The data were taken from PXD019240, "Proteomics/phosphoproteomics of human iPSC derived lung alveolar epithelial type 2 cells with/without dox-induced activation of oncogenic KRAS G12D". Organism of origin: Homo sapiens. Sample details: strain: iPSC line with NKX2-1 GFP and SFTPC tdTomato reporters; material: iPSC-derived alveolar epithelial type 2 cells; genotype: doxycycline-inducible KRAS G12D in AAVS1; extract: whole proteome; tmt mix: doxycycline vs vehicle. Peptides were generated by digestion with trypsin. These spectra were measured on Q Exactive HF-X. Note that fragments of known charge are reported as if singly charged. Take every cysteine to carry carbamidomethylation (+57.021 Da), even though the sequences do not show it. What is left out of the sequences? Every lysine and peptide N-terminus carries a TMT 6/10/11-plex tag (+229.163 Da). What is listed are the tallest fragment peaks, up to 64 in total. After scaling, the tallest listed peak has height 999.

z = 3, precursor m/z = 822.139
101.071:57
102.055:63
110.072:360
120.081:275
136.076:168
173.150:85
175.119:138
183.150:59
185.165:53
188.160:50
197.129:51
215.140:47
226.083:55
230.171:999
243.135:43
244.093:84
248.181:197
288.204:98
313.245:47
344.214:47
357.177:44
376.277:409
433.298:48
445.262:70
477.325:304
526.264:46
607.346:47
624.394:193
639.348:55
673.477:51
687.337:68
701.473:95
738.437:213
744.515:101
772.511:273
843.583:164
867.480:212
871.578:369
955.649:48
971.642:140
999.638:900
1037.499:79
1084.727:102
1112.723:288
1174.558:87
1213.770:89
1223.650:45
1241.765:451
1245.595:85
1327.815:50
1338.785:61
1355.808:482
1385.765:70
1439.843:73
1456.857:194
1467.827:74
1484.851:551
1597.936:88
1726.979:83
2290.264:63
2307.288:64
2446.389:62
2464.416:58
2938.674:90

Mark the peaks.
101.071 = imm. Q, 102.055 = imm. E, 120.081 = imm. F, 215.140 = internal LE-CO, 226.083 = internal EN-H2O, 230.171 = cleaved tag, 243.135 = internal LE, 244.093 = internal EN, 344.214 = b1, 357.177 = internal LEN, 376.277 = y1, 477.325 = y2, 624.394 = y3, 673.477 = a2, 701.473 = b2, 738.437 = y4, 744.515 = a3, 772.511 = b3, 843.583 = a4, 867.480 = y5, 871.578 = b4, 971.642 = a5, 999.638 = b5, 1084.727 = a6, 1112.723 = b6, 1213.770 = a7, 1223.650 = y8, 1241.765 = b7, 1327.815 = a8, 1338.785 = b8-NH3, 1355.808 = b8, 1456.857 = a9, 1467.827 = b9-NH3, 1484.851 = b9, 1597.936 = b10, 1726.979 = b11, 2464.416 = prec

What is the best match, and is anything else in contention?
* NKAVQLENELENFTK [almost certain, 99%]

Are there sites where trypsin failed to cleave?
Number missed: 1, directly after K2.

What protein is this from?
Mitofusin-1 (MFN1, Q8IWA4), residues 717 to 731.

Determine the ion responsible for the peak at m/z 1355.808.
The peak at m/z 1355.808 is b8: the first 8 residues (NKAVQLEN), charge 1+.